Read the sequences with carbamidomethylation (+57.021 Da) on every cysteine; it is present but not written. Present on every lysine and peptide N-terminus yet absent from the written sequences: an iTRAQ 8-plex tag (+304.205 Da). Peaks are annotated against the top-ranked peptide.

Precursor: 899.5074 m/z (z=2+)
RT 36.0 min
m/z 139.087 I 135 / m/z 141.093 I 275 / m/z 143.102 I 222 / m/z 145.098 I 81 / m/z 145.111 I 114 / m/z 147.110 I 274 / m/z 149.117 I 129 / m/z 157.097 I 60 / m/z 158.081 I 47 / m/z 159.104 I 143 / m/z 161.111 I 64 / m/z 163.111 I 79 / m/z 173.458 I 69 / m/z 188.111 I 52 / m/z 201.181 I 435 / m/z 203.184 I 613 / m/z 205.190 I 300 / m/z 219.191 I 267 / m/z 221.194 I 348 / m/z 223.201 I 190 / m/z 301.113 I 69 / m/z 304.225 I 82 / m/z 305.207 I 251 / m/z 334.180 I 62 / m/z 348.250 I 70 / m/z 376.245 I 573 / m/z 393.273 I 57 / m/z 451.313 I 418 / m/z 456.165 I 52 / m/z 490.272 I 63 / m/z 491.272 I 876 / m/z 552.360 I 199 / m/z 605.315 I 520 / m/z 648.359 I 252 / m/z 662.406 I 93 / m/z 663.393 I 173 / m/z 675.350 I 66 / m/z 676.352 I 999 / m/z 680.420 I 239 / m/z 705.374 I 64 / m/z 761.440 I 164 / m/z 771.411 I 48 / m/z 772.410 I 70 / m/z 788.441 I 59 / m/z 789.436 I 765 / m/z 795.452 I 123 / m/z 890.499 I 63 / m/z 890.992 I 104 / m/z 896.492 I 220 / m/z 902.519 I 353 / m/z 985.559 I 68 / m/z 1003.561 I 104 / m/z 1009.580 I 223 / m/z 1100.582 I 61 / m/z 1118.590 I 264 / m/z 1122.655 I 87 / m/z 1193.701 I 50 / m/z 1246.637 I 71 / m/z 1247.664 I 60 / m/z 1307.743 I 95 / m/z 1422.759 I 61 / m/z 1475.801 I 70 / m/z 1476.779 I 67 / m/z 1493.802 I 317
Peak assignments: internal DNA = 301.11; a1 = 348.25; b1 = 376.25; y1 = 451.31; b2 = 491.27; y2 = 552.36; b3 = 605.32; a4 = 648.36; y3-H2O = 662.41; y3-NH3 = 663.39; b4 = 676.35; y3 = 680.42; a5 = 761.44; b5-NH3 = 772.41; b5 = 789.44; y4 = 795.45; p-H2O 2+ = 890.50; p-NH3 2+ = 890.99; y5 = 896.49; b6 = 902.52; b7-H2O = 985.56; b7 = 1003.56; y6 = 1009.58; b8-H2O = 1100.58; b8 = 1118.59; y7 = 1122.66; y8 = 1193.70; b9 = 1246.64; y9 = 1307.74; y10 = 1422.76
Shortlist:
- ADNAILTDQTK (99%)
Chemical formula: C63[13C]14H132N20[15N]2O26; Monoisotopic mass: 1797.0094 Da; Error: -5.1 ppm; Matched intensity: 59%; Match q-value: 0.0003; Measured neutral mass: 1797.000 Da; Order taken from the database: none

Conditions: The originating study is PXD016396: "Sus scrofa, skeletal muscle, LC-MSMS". Sample from Sus scrofa domesticus. Recorded for this sample: run type: fraction series; strain: Duroc x Landrace x Large White crossbred; material: longissimus dorsi skeletal muscle; multiplexed diets: control (1.31% lysine), lysine deficiency (0.83% lysine), lysine rescue, pooled reference; fraction: 8. The proteins underwent trypsin digestion. Data were collected with HCD fragmentation on Orbitrap Fusion.